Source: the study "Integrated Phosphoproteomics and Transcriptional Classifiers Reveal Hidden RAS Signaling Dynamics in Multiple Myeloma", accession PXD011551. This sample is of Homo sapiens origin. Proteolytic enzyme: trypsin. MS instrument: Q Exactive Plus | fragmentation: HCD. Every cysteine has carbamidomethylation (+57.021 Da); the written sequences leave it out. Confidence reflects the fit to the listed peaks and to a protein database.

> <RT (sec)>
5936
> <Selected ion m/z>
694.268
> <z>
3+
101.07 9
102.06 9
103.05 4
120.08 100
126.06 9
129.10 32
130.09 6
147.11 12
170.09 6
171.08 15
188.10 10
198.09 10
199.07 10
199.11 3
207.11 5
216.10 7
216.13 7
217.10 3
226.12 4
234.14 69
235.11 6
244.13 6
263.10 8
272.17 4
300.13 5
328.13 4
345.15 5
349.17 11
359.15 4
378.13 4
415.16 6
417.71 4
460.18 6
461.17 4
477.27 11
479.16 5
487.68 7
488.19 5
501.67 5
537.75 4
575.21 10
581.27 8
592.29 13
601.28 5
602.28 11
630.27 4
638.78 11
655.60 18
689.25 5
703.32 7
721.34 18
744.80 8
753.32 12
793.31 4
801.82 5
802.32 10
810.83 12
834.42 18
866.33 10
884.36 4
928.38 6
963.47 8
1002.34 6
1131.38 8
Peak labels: {"101.07": "a1", "102.06": "immonium E", "120.08": "immonium F", "129.10": "y1-H2O", "130.09": "y1-NH3", "147.11": "y1", "188.10": "a2", "198.09": "b2-H2O", "199.07": "b2-NH3", "207.11": "SF-CO internal", "216.10": "b2", "216.13": "y2-H2O", "217.10": "SF-H2O internal", "234.14": "y2", "235.11": "SF internal", "244.13": "DK internal", "263.10": "FD internal", "345.15": "b3-H2O", "349.17": "y3", "359.15": "DKD internal", "378.13": "FDD internal", "417.71": "y7^2", "460.18": "b4-H2O", "461.17": "b4-NH3", "477.27": "y4", "537.75": "y9-H2O^2", "575.21": "b5-H2O", "581.27": "y10-H3PO4^2", "592.29": "y5", "638.78": "y11-H3PO4^2", "689.25": "b6-H2O", "703.32": "y6-H2O", "721.34": "y6", "744.80": "y12^2", "753.32": "y13-H3PO4^2", "793.31": "y13-H2O^2", "810.83": "y14-H3PO4^2", "834.42": "y7", "884.36": "y15-H3PO4^2", "963.47": "y8"}
Best match: QSFDDNDS(ph)EELEDKDSK
Confidence: 99%
Mods: phosphorylation on S8
Chemical formula: C80H122N21O42P
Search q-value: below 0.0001
Source protein: Eukaryotic translation initiation factor 5B (EIF5B, O60841)
Position in protein: 106-122
Taxon: Homo sapiens